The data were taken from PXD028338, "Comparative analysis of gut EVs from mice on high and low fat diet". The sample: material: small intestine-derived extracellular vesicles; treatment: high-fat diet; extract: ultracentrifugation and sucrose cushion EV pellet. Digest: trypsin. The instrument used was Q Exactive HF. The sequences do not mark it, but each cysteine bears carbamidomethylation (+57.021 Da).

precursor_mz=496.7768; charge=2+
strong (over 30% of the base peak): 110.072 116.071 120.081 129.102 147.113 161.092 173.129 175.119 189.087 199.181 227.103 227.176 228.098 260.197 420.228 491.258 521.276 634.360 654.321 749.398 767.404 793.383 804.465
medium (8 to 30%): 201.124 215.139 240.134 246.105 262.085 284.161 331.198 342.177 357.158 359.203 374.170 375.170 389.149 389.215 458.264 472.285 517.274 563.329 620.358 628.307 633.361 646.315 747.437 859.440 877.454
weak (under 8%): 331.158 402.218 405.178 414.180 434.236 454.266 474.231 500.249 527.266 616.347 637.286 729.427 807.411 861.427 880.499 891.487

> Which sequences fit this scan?
TLGSLM[Oxidation]NIK
Confidence: firm

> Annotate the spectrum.
147.11 y1, 260.20 y2, 521.28 y4, 634.36 y5, 215.14 b2, 129.10 y1-H2O, 454.27 b5-H2O

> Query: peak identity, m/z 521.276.
m/z 521.276 is assigned as y4, that is, the last 4 residues (MNIK), charge 1+.

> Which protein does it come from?
Forkhead-associated domain-containing protein 1 (Fhad1, A6PWD2), residues 1222 to 1230.

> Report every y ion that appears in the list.
y1, y2, y4 and y5.